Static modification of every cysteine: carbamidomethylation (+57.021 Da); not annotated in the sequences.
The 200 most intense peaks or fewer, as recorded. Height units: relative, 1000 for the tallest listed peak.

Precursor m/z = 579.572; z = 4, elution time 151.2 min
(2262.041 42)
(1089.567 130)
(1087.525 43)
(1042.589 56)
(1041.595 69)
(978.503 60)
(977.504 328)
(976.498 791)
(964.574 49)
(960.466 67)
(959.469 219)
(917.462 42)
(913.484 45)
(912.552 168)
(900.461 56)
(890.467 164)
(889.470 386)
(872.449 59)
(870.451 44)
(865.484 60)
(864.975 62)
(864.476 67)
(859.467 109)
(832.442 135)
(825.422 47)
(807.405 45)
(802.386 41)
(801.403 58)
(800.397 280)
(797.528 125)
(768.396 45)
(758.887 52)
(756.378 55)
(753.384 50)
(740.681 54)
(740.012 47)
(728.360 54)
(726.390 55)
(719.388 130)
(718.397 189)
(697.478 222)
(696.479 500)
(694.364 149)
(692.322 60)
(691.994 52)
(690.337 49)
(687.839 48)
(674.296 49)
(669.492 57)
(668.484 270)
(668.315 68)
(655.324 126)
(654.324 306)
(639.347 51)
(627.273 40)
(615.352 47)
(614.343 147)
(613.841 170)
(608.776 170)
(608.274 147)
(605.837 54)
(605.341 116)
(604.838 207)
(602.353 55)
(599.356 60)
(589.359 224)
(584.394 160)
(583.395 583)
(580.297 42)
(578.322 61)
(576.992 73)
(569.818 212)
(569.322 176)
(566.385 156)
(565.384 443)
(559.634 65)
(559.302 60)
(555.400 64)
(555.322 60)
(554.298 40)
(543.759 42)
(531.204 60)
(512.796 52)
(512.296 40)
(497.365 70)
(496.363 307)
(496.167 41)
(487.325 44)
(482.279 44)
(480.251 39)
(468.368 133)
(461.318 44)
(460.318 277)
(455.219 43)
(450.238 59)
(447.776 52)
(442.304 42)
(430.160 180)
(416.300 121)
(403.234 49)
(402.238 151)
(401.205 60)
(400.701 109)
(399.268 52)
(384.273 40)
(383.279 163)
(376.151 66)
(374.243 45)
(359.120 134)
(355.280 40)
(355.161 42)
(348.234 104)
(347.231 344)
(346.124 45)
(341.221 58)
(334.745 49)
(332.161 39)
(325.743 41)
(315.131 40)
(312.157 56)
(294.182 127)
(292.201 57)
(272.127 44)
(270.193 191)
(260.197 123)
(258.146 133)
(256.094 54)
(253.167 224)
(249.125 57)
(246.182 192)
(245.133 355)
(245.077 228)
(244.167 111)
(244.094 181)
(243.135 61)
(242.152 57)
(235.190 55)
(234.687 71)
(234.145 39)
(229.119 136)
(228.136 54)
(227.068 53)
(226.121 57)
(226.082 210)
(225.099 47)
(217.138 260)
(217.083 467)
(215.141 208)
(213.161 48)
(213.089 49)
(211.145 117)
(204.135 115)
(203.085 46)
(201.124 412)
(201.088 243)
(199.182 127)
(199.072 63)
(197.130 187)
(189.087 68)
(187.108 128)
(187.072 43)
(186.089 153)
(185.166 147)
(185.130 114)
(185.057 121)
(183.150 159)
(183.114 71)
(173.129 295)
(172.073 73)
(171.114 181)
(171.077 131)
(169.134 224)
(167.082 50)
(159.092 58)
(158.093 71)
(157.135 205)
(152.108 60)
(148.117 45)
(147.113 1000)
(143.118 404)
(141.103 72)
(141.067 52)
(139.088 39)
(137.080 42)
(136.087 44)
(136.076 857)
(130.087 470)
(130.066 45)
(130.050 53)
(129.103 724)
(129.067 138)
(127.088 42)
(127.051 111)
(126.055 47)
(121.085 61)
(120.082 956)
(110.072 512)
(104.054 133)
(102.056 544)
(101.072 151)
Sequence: IRLISLTDENALSGNEELTVK [99%]
Molecular formula: C99H171N27O36
Monoisotopic mass: 2314.2380 Da
Intensity explained: 45%
Backbone bonds with an ion: 18 of 20
Source protein: Endoplasmin (HSP90B1, P14625)
Location: 115-135
Matched peaks:
ion	m/z
E immonium	102.056
b_2-NH3²⁺	127.088
y_1-H2O	129.103
y_1-NH3	130.087
y_1	147.113
y_1 13C	148.117
y_2	246.182
b_2-NH3	253.167
LSG internal	258.146
b_2	270.193
b_5²⁺	292.201
ENA internal	315.131
TDE internal	346.124
y_3	347.231
y_3 13C	348.234
a_3	355.280
DEN internal	359.120
b_3	383.279
b_7²⁺	399.268
DENA internal	430.160
y_4-H2O	442.304
b_8-H2O²⁺	447.776
y_4	460.318
y_4 13C	461.318
a_4	468.368
b_4	496.363
b_4 13C	497.365
b_9-H2O²⁺	512.296
b_9-NH3²⁺	512.796
a_5	555.400
b_5-H2O	565.384
b_5-H2O 13C	566.385
b_10-H2O²⁺	569.322
b_10-NH3²⁺	569.818
b_5	583.395
b_5 13C	584.394
y_5	589.359
b_11-H2O²⁺	604.838
b_11-H2O²⁺ 13C	605.341
b_11-H2O²⁺ 13C2	605.837
b_11²⁺	613.841
b_11²⁺ 13C	614.343
a_6	668.484
a_6 13C	669.492
b_6	696.479
b_6 13C	697.478
y_6	718.397
b_7	797.528
y_7	832.442
y_8-NH3	872.449
y_8	889.470
y_8 13C	890.467
b_8	912.552
y_9-NH3	959.469
y_9-NH3 13C	960.466
y_9	976.498
y_9 13C	977.504
y_9 13C2	978.503
b_9	1041.595
y_10	1089.567

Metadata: The sample material stems from Homo sapiens. The sample: method: Q Exactive, LC-MS/MS. The peptides come from proteins digested with trypsin. Dissociation method: HCD.